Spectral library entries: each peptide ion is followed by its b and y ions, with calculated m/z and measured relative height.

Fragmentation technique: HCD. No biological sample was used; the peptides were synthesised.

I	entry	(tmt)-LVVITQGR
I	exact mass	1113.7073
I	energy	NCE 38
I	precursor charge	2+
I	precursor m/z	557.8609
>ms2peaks
175.1190 ; intensité 49 [y1]
232.1404 ; intensité 10 [y2]
343.2543 ; intensité 84 [b1]
360.1990 ; intensité 8 [y3]
442.3227 ; intensité 73 [b2]
461.2467 ; intensité 16 [y4]
541.3911 ; intensité 100 [b3]
574.3307 ; intensité 25 [y5]
654.4752 ; intensité 53 [b4]
673.3992 ; intensité 45 [y6]
755.5228 ; intensité 21 [b5]
772.4676 ; intensité 68 [y7]
883.5814 ; intensité 6 [b6]

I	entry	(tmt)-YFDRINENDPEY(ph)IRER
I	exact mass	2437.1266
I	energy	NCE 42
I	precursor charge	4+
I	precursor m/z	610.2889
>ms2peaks
175.1190 ; intensité 25 [y1]
230.6350 ; intensité 7 [y3^2]
287.1770 ; intensité 7 [y4^2]
304.1616 ; intensité 12 [y2]
393.2336 ; intensité 11 [b1]
406.2186 ; intensité 11 [b4^2]
408.6918 ; intensité 17 [y5^2]
460.2627 ; intensité 4 [y3]
462.7607 ; intensité 1 [b5^2]
473.2131 ; intensité 3 [y6^2]
519.7822 ; intensité 8 [b6^2]
521.7395 ; intensité 100 [y7^2]
540.3019 ; intensité 9 [b2]
573.3467 ; intensité 4 [y4]
579.2530 ; intensité 2 [y8^2]
584.3034 ; intensité 11 [b7^2]
595.2756 ; intensité 1 [y13^3]
636.2744 ; intensité 2 [y9^2]
641.3249 ; intensité 14 [b8^2]
655.3289 ; intensité 18 [b3]
698.8384 ; intensité 74 [b9^2]
712.3314 ; intensité 2 [b14^3]
747.3647 ; intensité 2 [b10^2]
755.3456 ; intensité 1 [b15^3]
757.8172 ; intensité 1 [y11^2]
811.8860 ; intensité 3 [b11^2]
816.3764 ; intensité 7 [y5]
945.4189 ; intensité 7 [y6]
1042.4717 ; intensité 3 [y7]

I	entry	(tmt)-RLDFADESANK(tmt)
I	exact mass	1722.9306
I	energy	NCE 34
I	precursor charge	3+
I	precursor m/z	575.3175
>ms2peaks
193.6393 ; intensité 2 [b1^2]
245.6630 ; intensité 1 [y2^2]
281.1815 ; intensité 1 [y3^2]
307.6948 ; intensité 75 [b3^2]
376.2757 ; intensité 16 [y1]
381.2290 ; intensité 5 [b4^2]
386.2713 ; intensité 2 [b1]
416.7476 ; intensité 8 [b5^2]
474.2610 ; intensité 100 [b6^2]
490.3187 ; intensité 30 [y2]
538.7823 ; intensité 28 [b7^2]
561.3558 ; intensité 20 [y3]
582.2983 ; intensité 19 [b8^2]
614.3823 ; intensité 3 [b3]
617.8169 ; intensité 8 [b9^2]
648.3878 ; intensité 19 [y4]
674.8384 ; intensité 4 [b10^2]
761.4507 ; intensité 1 [b4]
777.4304 ; intensité 16 [y5]
832.4879 ; intensité 1 [b5]
892.4573 ; intensité 3 [y6]
947.5148 ; intensité 4 [b6]
963.4944 ; intensité 1 [y7]
1076.5574 ; intensité 2 [b7]
1110.5629 ; intensité 5 [y8]

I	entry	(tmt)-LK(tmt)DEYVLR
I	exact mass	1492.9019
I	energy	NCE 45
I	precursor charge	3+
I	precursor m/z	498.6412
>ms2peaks
175.1190 ; intensité 100 [y1]
288.2030 ; intensité 12 [y2]
343.2543 ; intensité 14 [b1]
350.7597 ; intensité 6 [b2^2]
387.2714 ; intensité 8 [y3]
408.2732 ; intensité 94 [b3^2]
472.7945 ; intensité 89 [b4^2]
550.3348 ; intensité 27 [y4]
554.3262 ; intensité 23 [b5^2]
576.3347 ; intensité 3 [y7^2]
603.8604 ; intensité 3 [b6^2]
679.3774 ; intensité 47 [y5]
794.4043 ; intensité 10 [y6]
815.5391 ; intensité 6 [b3]
944.5817 ; intensité 4 [b4]
1107.6450 ; intensité 5 [b5]

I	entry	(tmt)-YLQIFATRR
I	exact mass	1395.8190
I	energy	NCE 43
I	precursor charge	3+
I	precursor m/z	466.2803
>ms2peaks
166.1137 ; intensité 2 [y2^2]
175.1190 ; intensité 83 [y1]
216.6375 ; intensité 2 [y3^2]
252.1561 ; intensité 4 [y4^2]
325.6903 ; intensité 7 [y5^2]
331.2201 ; intensité 2 [y2]
382.2323 ; intensité 4 [y6^2]
393.2336 ; intensité 100 [b1]
432.2677 ; intensité 4 [y3]
446.2616 ; intensité 4 [y7^2]
502.8036 ; intensité 8 [y8^2]
503.3049 ; intensité 15 [y4]
506.3176 ; intensité 77 [b2]
611.8609 ; intensité 1 [b8^2]
634.3762 ; intensité 62 [b3]
650.3733 ; intensité 9 [y5]
747.4603 ; intensité 9 [b4]
763.4573 ; intensité 2 [y6]
894.5287 ; intensité 1 [b5]

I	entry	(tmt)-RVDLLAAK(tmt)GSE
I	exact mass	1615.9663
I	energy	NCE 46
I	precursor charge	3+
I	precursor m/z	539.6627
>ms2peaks
148.0604 ; intensité 5 [y1]
193.6393 ; intensité 8 [b1^2]
235.0925 ; intensité 3 [y2]
243.1735 ; intensité 1 [b2^2]
300.6870 ; intensité 100 [b3^2]
357.2290 ; intensité 9 [b4^2]
386.2713 ; intensité 5 [b1]
413.7710 ; intensité 8 [b5^2]
449.2896 ; intensité 7 [b6^2]
484.8082 ; intensité 3 [b7^2]
600.3667 ; intensité 12 [b3]
649.3718 ; intensité 6 [y4]
713.4507 ; intensité 4 [b4]
720.4089 ; intensité 6 [y5]
791.4460 ; intensité 6 [y6]
826.5348 ; intensité 3 [b5]
897.5719 ; intensité 3 [b6]
904.5301 ; intensité 1 [y7]
968.6090 ; intensité 2 [b7]

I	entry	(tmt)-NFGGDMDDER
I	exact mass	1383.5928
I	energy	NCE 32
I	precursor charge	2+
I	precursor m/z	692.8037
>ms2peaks
175.1190 ; intensité 36 [y1]
304.1616 ; intensité 100 [y2]
344.2131 ; intensité 20 [b1]
419.1885 ; intensité 28 [y3]
491.2816 ; intensité 11 [b2]
534.2155 ; intensité 3 [y4]
548.3030 ; intensité 4 [b3]
605.3245 ; intensité 4 [b4]
665.2559 ; intensité 31 [y5]
720.3514 ; intensité 47 [b5]
837.3043 ; intensité 1 [y7]
851.3919 ; intensité 7 [b6]
894.3258 ; intensité 9 [y8]
966.4188 ; intensité 26 [b7]
1041.3942 ; intensité 12 [y9]
1081.4458 ; intensité 65 [b8]
1210.4884 ; intensité 15 [b9]

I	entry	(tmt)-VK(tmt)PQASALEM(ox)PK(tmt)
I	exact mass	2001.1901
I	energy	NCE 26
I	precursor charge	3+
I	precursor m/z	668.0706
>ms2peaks
237.1679 ; intensité 9 [y2^2]
310.6856 ; intensité 7 [y3^2]
329.2386 ; intensité 4 [b1]
343.7519 ; intensité 15 [b2^2]
375.2069 ; intensité 4 [y4^2]
376.2757 ; intensité 7 [y1]
431.7489 ; intensité 6 [y5^2]
456.3076 ; intensité 6 [b4^2]
473.3285 ; intensité 87 [y2]
491.8261 ; intensité 20 [b5^2]
535.3422 ; intensité 22 [b6^2]
570.8607 ; intensité 46 [b7^2]
620.3639 ; intensité 24 [y3]
627.4027 ; intensité 83 [b8^2]
658.8577 ; intensité 6 [y10^2]
686.4965 ; intensité 7 [b2]
691.9240 ; intensité 89 [b9^2]
749.4065 ; intensité 30 [y4]
765.4417 ; intensité 100 [b10^2]
837.4866 ; intensité 11 [y11^2]
862.4905 ; intensité 11 [y5]
933.5276 ; intensité 6 [y6]
1020.5597 ; intensité 6 [y7]
1140.7141 ; intensité 6 [b7]
1253.7982 ; intensité 6 [b8]
1316.7081 ; intensité 7 [y10]

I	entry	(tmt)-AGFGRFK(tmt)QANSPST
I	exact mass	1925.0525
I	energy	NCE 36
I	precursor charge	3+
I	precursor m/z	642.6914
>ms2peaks
120.0655 ; intensité 18 [y1]
120.0811 ; intensité 13 [immonium F]
207.0975 ; intensité 27 [y2]
301.2073 ; intensité 36 [b1]
304.1503 ; intensité 100 [y3]
358.2288 ; intensité 15 [b2]
359.7135 ; intensité 24 [b5^2]
391.1823 ; intensité 25 [y4]
505.2972 ; intensité 15 [b3]
562.3187 ; intensité 15 [b4]
611.8767 ; intensité 10 [b7^2]
675.9059 ; intensité 13 [b8^2]
682.8778 ; intensité 6 [y10^2]
711.4245 ; intensité 21 [b9^2]
718.4198 ; intensité 7 [b5]
768.4460 ; intensité 60 [b10^2]
811.9620 ; intensité 43 [b11^2]
813.4335 ; intensité 22 [y13^2]
865.4882 ; intensité 6 [b6]
904.0044 ; intensité 6 [b13^2]

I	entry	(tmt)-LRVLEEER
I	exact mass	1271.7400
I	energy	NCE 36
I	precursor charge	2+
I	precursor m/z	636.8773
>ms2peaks
175.1190 ; intensité 77 [y1]
304.1616 ; intensité 100 [y2]
343.2543 ; intensité 6 [b1]
356.2576 ; intensité 1 [b4^2]
420.7789 ; intensité 5 [b5^2]
433.2041 ; intensité 20 [y3]
465.7538 ; intensité 3 [y7^2]
485.3002 ; intensité 7 [b6^2]
499.3554 ; intensité 7 [b2]
549.8215 ; intensité 13 [b7^2]
562.2467 ; intensité 3 [y4]
675.3308 ; intensité 4 [y5]
711.5079 ; intensité 3 [b4]
774.3992 ; intensité 13 [y6]
840.5505 ; intensité 26 [b5]
930.5003 ; intensité 1 [y7]
969.5930 ; intensité 51 [b6]
1098.6356 ; intensité 40 [b7]

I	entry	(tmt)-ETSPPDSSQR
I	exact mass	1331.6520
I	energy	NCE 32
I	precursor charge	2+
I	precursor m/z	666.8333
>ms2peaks
175.1190 ; intensité 16 [y1]
303.1775 ; intensité 2 [y2]
359.2128 ; intensité 23 [b1]
460.2605 ; intensité 15 [b2]
477.2416 ; intensité 100 [y4]
547.2925 ; intensité 39 [b3]
592.2686 ; intensité 3 [y5]
644.3453 ; intensité 4 [b4]
689.3213 ; intensité 5 [y6]
786.3741 ; intensité 30 [y7]
856.4250 ; intensité 96 [b6]
873.4061 ; intensité 15 [y8]
943.4570 ; intensité 10 [b7]
974.4537 ; intensité 36 [y9]
1030.4890 ; intensité 9 [b8]
1158.5476 ; intensité 13 [b9]

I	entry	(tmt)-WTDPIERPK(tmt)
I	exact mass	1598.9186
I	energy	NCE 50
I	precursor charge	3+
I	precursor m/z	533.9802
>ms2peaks
237.1679 ; intensité 5 [y2^2]
376.2757 ; intensité 40 [y1]
379.7397 ; intensité 2 [y4^2]
416.2495 ; intensité 32 [b1]
473.3285 ; intensité 95 [y2]
484.8082 ; intensité 24 [y6^2]
517.2972 ; intensité 20 [b2]
629.4296 ; intensité 3 [y3]
632.3242 ; intensité 100 [b3]
729.3769 ; intensité 6 [b4]
758.4722 ; intensité 2 [y4]
842.4610 ; intensité 3 [b5]
871.5563 ; intensité 2 [y5]
968.6090 ; intensité 13 [y6]
971.5035 ; intensité 1 [b6]

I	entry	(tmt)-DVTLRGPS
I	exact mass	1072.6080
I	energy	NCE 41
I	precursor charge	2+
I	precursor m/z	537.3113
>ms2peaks
106.0499 ; intensité 2 [y1]
203.1026 ; intensité 45 [y2]
260.1241 ; intensité 18 [y3]
345.1971 ; intensité 55 [b1]
407.7528 ; intensité 36 [b5^2]
416.2252 ; intensité 5 [y4]
436.2636 ; intensité 7 [b6^2]
444.2656 ; intensité 42 [b2]
484.7899 ; intensité 6 [b7^2]
529.3093 ; intensité 9 [y5]
545.3132 ; intensité 100 [b3]
658.3973 ; intensité 41 [b4]
729.4254 ; intensité 77 [y7]

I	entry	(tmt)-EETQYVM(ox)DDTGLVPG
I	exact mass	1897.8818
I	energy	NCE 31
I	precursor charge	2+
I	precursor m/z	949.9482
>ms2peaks
173.0921 ; intensité 100 [y2]
272.1605 ; intensité 11 [y3]
488.2554 ; intensité 5 [b2]
589.3031 ; intensité 9 [b3]
717.3616 ; intensité 41 [b4]
880.4250 ; intensité 56 [b5]
979.4934 ; intensité 84 [b6]
1126.5288 ; intensité 20 [b7]
1241.5558 ; intensité 8 [b8]
1356.5826 ; intensité 6 [b9]
1457.6304 ; intensité 3 [b10]
1514.6519 ; intensité 11 [b11]
1627.7358 ; intensité 7 [b12]
1726.8043 ; intensité 3 [b13]